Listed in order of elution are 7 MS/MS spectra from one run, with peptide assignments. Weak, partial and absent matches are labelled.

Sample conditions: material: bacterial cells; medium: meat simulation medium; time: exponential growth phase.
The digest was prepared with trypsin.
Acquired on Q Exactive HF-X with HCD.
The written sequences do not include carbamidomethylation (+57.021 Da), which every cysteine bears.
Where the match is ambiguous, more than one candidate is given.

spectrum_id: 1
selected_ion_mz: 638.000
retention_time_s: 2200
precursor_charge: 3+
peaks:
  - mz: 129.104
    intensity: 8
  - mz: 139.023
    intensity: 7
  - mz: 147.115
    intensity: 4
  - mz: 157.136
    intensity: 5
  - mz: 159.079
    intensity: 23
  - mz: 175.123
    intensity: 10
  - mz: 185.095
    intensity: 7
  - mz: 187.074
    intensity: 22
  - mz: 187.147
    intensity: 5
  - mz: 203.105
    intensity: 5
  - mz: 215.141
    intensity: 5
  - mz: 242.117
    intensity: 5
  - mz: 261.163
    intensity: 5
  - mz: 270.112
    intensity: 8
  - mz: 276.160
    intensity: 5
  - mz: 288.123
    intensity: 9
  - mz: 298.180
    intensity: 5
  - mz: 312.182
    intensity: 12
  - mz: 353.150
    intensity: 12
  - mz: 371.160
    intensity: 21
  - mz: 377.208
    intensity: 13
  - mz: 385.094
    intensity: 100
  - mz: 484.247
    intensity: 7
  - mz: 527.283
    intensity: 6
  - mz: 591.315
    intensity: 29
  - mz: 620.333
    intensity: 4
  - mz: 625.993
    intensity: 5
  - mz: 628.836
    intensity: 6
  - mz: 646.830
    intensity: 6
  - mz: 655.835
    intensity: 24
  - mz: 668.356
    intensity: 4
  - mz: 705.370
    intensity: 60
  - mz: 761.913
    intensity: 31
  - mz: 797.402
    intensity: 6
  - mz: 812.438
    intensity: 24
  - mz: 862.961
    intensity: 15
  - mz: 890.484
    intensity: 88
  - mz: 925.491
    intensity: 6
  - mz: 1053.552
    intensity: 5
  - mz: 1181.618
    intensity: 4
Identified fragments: {"175.123": "y1 +R", "312.182": "y2 +H", "668.356": "y5 +NIE", "797.402": "y6 +E", "925.491": "y7 +K", "1053.552": "y9 +GA", "527.283": "y9^2", "1181.618": "y11 +GA", "591.315": "y11^2", "655.835": "y12^2 +E", "705.370": "y13^2 +V", "761.913": "y14^2 +I", "812.438": "y15^2 +T", "862.961": "y16^2 +T", "187.074": "b2 +DA", "288.123": "b3 +T", "646.830": "y12-H2O^2", "270.112": "b3-H2O", "371.160": "b4-H2O", "484.247": "b5-H2O", "159.079": "a2", "185.095": "int. TT-H2O", "187.147": "int. TI-CO", "203.105": "int. TT", "215.141": "int. TI"}
Interpretation: DATTIVEGAGAKENIEHR with an M+1 precursor
Certainty: very high, 99%

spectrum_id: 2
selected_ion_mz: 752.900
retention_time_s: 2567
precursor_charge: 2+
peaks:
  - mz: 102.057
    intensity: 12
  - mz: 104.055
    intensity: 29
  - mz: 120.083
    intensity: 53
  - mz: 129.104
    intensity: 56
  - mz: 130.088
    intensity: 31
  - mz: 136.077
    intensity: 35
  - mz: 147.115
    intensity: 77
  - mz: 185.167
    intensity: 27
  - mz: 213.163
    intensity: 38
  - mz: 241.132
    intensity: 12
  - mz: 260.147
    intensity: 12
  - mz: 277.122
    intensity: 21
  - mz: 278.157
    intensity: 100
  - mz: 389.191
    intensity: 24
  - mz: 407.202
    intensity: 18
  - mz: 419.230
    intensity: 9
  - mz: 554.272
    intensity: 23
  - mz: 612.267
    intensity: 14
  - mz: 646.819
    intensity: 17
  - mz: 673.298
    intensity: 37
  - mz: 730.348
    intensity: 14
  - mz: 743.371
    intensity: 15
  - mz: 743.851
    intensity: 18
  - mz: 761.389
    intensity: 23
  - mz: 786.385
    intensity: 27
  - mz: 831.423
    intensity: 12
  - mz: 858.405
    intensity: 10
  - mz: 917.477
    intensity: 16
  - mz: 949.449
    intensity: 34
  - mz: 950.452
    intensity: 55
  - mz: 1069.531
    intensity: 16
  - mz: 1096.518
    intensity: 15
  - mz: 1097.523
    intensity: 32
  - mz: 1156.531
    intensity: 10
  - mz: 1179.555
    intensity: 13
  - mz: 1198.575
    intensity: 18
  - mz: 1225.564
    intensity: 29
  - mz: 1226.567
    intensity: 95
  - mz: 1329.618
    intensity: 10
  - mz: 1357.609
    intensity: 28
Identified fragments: {"147.115": "y1 +K", "419.230": "y4 +SNA", "761.389": "y8", "917.477": "y10 +GV", "1179.555": "y12 +N[+0.9840]M[+15.9949]", "646.819": "y13^2 +I", "213.163": "b2 +IV", "129.104": "y1-H2O", "130.088": "y1-NH3", "743.371": "y8-H2O", "1069.531": "b11-NH3", "185.167": "a2", "104.055": "imm M"}
Interpretation: IVIN[+0.9840]M[+15.9949]GVGDAVSNAK
Certainty: moderate, 80%

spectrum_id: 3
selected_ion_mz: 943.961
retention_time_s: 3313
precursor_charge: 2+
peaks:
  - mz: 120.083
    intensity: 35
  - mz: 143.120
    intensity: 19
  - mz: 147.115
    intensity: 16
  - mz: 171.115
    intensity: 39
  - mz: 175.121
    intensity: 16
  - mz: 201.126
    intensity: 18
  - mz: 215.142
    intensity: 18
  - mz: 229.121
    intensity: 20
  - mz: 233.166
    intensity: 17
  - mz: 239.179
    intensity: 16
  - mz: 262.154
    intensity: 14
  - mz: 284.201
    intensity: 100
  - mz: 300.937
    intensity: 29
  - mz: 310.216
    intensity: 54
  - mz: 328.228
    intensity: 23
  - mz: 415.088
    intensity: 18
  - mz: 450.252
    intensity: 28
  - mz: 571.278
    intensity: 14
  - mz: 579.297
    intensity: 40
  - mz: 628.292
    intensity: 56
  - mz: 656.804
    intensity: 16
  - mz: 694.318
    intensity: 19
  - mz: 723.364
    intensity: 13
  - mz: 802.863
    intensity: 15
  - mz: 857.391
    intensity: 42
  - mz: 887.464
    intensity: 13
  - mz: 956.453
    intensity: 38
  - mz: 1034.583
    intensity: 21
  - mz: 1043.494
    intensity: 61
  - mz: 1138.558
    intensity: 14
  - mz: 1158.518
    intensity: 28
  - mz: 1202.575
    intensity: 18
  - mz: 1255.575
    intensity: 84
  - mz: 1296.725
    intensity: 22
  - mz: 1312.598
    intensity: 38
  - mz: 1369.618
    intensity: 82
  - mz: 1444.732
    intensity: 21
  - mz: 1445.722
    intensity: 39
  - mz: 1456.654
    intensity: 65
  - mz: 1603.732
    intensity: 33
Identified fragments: {"175.121": "y1 +R", "450.252": "y4 +GAF", "579.297": "y5 +E", "694.318": "y6 +D", "857.391": "y7 +Y", "956.453": "y8 +V", "1043.494": "y9 +S", "1158.518": "y10 +N[+0.9840]", "1255.575": "y11 +P", "628.292": "y11^2", "1312.598": "y12 +G", "656.804": "y12^2", "1369.618": "y13 +G", "1456.654": "y14 +S", "1603.732": "y15 +F", "171.115": "b2 +GI", "284.201": "b3 +I", "143.120": "a2", "120.083": "imm F"}
Interpretation: GIIFSGGPN[+0.9840]SVYDEGAFR
Certainty: very high, 99%

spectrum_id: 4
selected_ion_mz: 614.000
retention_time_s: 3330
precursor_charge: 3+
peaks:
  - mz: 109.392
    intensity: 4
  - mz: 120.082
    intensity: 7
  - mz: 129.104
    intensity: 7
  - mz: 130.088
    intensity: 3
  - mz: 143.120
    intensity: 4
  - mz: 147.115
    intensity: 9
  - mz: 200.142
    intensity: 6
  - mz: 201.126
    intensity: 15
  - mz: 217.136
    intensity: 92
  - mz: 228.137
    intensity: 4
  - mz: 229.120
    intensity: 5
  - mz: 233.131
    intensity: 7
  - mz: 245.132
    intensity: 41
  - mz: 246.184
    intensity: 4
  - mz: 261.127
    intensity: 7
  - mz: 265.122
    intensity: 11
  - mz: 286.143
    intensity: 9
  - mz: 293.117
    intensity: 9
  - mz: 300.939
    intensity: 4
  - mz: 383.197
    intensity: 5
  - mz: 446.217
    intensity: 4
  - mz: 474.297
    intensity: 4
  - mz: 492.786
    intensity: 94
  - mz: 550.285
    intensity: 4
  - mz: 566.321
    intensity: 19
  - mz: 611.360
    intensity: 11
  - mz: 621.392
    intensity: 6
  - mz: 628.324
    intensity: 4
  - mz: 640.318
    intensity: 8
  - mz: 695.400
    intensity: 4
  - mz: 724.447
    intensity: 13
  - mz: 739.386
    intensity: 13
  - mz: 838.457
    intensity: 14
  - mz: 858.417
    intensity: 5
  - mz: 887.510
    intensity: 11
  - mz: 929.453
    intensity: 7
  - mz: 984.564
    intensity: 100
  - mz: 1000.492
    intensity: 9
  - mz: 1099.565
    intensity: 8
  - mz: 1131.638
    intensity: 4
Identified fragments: {"628.324": "y6", "858.417": "y8 +TE", "929.453": "y9 +A", "1000.492": "y10 +A", "1099.565": "y11 +V", "550.285": "y11^2", "229.120": "b2 +N[+0.9840]L", "286.143": "b3 +G", "201.126": "a2"}
Interpretation: N[+0.9840]LGIQTIVAATESGHTAR
Certainty: high, 85%

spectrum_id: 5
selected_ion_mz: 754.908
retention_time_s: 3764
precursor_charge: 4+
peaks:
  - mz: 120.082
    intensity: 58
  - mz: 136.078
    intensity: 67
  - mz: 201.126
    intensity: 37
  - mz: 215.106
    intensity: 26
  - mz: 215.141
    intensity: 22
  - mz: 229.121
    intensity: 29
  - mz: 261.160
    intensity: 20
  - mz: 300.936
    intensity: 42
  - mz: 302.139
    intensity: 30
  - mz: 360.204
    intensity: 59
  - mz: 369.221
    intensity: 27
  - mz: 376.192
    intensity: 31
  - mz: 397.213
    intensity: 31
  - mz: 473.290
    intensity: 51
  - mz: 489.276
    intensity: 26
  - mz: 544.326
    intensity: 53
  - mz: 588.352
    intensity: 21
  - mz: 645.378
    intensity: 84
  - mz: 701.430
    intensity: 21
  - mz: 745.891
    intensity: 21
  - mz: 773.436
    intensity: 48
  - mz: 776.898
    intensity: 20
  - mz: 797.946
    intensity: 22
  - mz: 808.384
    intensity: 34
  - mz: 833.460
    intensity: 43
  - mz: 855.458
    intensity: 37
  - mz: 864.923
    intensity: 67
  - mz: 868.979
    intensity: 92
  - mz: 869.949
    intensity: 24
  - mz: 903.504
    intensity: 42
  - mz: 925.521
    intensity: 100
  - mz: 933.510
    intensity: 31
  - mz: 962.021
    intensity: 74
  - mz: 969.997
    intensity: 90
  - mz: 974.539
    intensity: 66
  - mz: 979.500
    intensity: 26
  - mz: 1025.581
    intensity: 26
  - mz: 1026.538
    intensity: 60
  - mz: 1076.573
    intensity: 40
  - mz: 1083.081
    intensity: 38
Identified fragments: {"797.946": "y14^2", "855.458": "y15^2 +D", "933.510": "y17^2 +GV", "962.021": "y18^2 +G", "215.141": "b2 +LT", "979.500": "b9", "120.082": "imm F", "136.078": "imm Y"}
Interpretation: LTNFGAFIDLGGVDGLVHISQISYNHVK with an M+2 precursor
Certainty: low, 55%

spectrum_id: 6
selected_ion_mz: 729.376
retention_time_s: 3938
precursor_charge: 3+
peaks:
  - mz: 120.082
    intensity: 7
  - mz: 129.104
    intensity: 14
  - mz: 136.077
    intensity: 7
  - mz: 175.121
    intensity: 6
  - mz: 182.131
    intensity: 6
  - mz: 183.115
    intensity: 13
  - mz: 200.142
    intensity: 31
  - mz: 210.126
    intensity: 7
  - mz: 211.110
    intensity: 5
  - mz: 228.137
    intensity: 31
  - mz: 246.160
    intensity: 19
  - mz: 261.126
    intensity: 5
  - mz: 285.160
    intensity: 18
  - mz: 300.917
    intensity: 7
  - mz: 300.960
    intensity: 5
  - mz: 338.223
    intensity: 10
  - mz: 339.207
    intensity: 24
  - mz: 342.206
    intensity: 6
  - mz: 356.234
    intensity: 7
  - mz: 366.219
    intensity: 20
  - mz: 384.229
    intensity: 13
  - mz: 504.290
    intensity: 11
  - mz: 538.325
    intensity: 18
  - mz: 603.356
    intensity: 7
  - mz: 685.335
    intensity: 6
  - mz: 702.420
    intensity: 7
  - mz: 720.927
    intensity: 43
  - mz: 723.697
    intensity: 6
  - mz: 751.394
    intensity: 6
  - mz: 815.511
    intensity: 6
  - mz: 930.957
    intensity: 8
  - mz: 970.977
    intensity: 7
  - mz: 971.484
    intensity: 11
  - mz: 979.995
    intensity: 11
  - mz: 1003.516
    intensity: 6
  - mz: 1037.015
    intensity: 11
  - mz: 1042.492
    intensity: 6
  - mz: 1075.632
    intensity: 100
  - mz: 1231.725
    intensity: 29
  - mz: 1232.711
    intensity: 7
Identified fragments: {"175.121": "y1 +R", "246.160": "y2 +A", "685.335": "y5 +FYE", "979.995": "y16^2", "1037.015": "y17^2 +N", "228.137": "b2 +IN", "261.126": "y4-NH3^2", "970.977": "y16-H2O^2", "971.484": "y16-NH3^2", "210.126": "b2-H2O", "211.110": "b2-NH3", "200.142": "a2", "723.697": "precursor-NH3^3", "339.207": "int. QPL", "342.206": "int. LLD", "120.082": "imm F", "136.077": "imm Y"}
Interpretation: INVNLELTQPLLDFYEAR with a calcium ion in place of two protons (+37.947 Da) (unlocalised)
Certainty: low, 40%

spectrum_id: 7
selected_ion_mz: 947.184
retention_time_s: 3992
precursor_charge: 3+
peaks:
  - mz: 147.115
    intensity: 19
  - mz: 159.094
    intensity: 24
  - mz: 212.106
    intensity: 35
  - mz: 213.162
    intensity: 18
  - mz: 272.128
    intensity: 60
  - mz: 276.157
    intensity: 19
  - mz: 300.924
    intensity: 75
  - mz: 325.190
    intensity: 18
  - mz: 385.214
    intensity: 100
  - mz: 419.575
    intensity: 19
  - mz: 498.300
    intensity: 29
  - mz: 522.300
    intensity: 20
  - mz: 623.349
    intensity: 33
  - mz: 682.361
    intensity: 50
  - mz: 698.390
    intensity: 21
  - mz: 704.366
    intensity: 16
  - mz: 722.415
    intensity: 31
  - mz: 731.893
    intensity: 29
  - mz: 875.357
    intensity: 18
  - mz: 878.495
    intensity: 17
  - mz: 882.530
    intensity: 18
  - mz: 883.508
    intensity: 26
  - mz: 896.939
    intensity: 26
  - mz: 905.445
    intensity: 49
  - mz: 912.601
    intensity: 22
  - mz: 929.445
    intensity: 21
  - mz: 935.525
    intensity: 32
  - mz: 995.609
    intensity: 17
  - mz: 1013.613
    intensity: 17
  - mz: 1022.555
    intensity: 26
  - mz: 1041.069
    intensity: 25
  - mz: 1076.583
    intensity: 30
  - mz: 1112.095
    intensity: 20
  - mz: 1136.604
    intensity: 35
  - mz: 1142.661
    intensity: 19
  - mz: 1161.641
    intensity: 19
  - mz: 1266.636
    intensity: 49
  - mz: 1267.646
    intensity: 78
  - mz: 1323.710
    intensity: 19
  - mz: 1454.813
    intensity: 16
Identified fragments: {"147.115": "y1 +K", "276.157": "y2 +E", "522.300": "y4 +FV", "623.349": "y5 +T", "722.415": "y6 +V", "878.495": "y8 +GV", "935.525": "y9 +G", "1022.555": "y10 +S", "1136.604": "y11 +N", "1013.613": "b10", "1266.636": "y12-NH3", "882.530": "b9-H2O", "995.609": "b10-H2O", "1267.646": "y12-NH3 13C"}
Interpretation: ALPFGSILTLPATGSEM[+15.9949]NSGGVVTFVEK with an M+1 precursor
Certainty: moderate, 75%
Competing matches: ALPFGSILTLP[+15.9949]ATGSEMNSGGVVTFVEK with an M+1 precursor - very low, 15%
The site of the modification is ambiguous.